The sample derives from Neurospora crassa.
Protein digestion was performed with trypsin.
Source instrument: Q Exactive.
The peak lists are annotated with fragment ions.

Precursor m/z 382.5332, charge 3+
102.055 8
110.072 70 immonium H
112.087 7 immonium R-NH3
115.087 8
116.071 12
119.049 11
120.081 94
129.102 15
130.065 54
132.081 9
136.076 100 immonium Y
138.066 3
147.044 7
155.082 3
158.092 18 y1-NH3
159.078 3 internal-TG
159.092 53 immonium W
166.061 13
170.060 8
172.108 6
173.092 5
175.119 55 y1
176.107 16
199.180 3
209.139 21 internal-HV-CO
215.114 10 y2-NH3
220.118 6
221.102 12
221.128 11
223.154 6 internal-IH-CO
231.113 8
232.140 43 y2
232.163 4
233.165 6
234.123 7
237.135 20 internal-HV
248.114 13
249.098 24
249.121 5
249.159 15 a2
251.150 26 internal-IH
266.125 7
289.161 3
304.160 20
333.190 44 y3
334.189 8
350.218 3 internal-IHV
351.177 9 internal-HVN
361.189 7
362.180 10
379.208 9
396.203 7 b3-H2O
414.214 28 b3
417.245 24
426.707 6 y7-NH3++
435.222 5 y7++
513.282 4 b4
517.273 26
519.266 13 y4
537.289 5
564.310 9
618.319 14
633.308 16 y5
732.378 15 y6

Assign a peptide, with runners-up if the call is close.
YIHVNWTGR
Probability: 99%

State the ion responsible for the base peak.
The peak at m/z 136.076 is the ion immonium Y, which here means the immonium ion of tyrosine.

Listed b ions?
b3 and b4.